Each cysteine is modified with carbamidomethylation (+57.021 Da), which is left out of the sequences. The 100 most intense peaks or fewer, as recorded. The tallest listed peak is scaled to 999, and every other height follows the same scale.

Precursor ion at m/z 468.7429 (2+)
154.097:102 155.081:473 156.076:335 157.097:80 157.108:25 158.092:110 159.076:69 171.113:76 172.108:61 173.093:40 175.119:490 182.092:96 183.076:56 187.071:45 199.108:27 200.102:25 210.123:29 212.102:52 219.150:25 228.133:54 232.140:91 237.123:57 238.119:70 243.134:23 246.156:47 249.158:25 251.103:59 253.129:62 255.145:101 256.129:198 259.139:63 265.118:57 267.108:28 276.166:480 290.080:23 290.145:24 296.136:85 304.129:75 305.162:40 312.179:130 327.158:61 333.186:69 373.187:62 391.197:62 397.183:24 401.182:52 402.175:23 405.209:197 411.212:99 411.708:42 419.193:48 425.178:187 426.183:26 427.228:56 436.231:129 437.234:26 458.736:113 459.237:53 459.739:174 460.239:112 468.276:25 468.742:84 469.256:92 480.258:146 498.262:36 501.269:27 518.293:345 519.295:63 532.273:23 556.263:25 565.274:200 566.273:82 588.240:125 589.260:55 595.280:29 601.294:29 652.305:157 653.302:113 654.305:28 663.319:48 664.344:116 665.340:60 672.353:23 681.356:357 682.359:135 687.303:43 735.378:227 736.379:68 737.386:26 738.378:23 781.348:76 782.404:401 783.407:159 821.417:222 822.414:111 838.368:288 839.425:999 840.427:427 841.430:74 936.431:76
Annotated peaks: 175.12 -> y1+, 276.17 -> y2+, 405.21 -> y3+, 518.29 -> y4+, 681.36 -> y5+, 782.40 -> y6+, 839.43 -> y7+, 155.08 -> b2+, 256.13 -> b3+, 419.19 -> b4+, 532.27 -> b5+, 157.11 -> y1-H2O+, 158.09 -> y1-NH3+, 259.14 -> y2-NH3+, 501.27 -> y4-NH3+, 821.42 -> y7-H2O+, 411.21 -> y7-H2O++, 238.12 -> b3-H2O+, 401.18 -> b4-H2O+, 228.13 -> a3+, 391.20 -> a4+, 459.74 -> parent-H2O++, 468.74 -> parent++, 159.08 -> internal GT, 237.12 -> internal TY-CO, 243.13 -> internal LE, 265.12 -> internal TY, 460.24 -> parent-H2O++ iso1, 519.30 -> y4+ iso1, 682.36 -> y5+ iso1, 783.41 -> y6+ iso1, 822.41 -> y7-H2O+ iso1, 840.43 -> y7+ iso1, 841.43 -> y7+ iso2
Peptide matches:
1. PGTYLETR: 0.99
Intensity explained: 56%; Cleavages seen: 7 of 7; Species: Ruegeria pomeroyi; Neutral mass: 935.471 Da; Residues whose order the peaks leave open: none

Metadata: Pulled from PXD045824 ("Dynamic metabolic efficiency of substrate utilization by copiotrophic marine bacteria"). Species listed for the study: Alteromonas macleodii and Ruegeria pomeroyi DSS-3. The peptides result from digestion with trypsin. The data come from Orbitrap Fusion.